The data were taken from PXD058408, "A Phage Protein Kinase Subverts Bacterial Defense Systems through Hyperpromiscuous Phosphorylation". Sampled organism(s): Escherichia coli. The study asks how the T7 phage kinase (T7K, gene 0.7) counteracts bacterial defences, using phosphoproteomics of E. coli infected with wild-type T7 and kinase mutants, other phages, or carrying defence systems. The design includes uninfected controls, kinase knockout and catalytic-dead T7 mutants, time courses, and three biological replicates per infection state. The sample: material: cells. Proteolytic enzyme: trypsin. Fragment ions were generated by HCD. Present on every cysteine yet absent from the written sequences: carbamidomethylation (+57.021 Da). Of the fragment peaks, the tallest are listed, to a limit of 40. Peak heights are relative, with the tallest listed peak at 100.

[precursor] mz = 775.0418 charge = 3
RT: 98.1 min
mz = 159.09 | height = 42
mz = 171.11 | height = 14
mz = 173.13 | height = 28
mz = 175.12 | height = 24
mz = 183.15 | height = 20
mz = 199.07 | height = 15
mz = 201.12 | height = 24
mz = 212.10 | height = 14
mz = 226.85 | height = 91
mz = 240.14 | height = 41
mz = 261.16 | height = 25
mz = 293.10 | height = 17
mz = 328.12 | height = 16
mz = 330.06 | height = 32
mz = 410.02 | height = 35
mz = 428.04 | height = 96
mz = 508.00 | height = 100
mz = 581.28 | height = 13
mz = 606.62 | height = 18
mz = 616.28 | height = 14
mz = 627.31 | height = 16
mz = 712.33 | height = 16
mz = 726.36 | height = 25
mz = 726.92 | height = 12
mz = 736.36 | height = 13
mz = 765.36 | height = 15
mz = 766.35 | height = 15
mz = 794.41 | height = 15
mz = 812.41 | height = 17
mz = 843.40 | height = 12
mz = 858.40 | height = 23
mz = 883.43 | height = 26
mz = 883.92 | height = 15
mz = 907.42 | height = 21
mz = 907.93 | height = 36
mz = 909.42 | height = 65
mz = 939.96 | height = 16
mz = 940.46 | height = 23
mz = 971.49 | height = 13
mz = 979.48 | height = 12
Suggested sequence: ESEVIDWQDHILNKPDWAQ
Confidence: fairly high, 90%
Other possibilities: n/a
Mods: none | Molecular formula: C104H151N27O34 | Precursor error: +5.1 ppm | Matched intensity: 20% | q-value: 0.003 | Source protein: UPF0260 protein YcgN (ycgN, Q8XDL7) | Location: 135-153 | Organism: Escherichia coli | Measured neutral mass: 2322.104 Da | Residues the ladder does not order: E1-V4, D6-I11, N13-K14, P15-Q19
Annotation: 159.09 immonium W | 883.43 y14^2+ | 726.36 y6-H2O | 858.40 y7 | 940.46 y15^2+ iso1 | 328.12 b3-H2O | 939.96 y15^2+ | 199.07 b2-H2O | 616.28 y5 | 971.49 y8